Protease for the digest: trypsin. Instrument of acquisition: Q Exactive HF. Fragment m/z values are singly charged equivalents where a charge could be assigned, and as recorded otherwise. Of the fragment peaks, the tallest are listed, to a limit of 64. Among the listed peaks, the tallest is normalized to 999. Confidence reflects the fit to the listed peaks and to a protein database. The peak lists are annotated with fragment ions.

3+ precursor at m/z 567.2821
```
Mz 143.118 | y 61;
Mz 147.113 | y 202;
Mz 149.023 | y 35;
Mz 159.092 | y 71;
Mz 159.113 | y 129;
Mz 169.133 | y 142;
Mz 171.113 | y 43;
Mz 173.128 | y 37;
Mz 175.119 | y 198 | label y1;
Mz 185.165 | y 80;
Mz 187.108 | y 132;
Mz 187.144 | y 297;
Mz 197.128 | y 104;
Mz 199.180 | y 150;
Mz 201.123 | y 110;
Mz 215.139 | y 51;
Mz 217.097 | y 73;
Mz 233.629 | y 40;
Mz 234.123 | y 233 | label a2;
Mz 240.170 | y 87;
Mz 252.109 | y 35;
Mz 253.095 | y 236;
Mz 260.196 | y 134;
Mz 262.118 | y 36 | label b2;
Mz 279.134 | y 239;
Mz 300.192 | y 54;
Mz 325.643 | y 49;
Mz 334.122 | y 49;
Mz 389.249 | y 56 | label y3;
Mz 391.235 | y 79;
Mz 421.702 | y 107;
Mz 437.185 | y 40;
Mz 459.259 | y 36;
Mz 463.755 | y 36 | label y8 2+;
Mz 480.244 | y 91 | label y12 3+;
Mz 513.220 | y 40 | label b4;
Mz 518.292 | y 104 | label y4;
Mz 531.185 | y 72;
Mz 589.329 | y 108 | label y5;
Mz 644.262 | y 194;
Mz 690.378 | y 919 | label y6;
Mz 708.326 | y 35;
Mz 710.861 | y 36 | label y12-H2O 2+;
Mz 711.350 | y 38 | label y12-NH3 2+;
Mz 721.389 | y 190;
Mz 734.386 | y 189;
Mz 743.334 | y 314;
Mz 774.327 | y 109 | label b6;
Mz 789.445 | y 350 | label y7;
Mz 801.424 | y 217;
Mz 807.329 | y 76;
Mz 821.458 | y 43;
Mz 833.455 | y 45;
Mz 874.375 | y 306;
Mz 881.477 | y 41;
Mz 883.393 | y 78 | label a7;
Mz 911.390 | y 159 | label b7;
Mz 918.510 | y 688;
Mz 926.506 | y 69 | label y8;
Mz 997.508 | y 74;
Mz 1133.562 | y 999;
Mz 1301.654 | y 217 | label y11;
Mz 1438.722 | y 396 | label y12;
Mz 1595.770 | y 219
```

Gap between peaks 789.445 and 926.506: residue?
The gap comes to 137.061. The residue that fits is histidine (H), residue mass 137.059.

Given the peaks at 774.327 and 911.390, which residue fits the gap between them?
The gap equals 137.063 and corresponds to histidine (H), which has a residue mass of 137.059.

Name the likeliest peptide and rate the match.
NFHNNFHVTAETLR
Probability correct: 0.99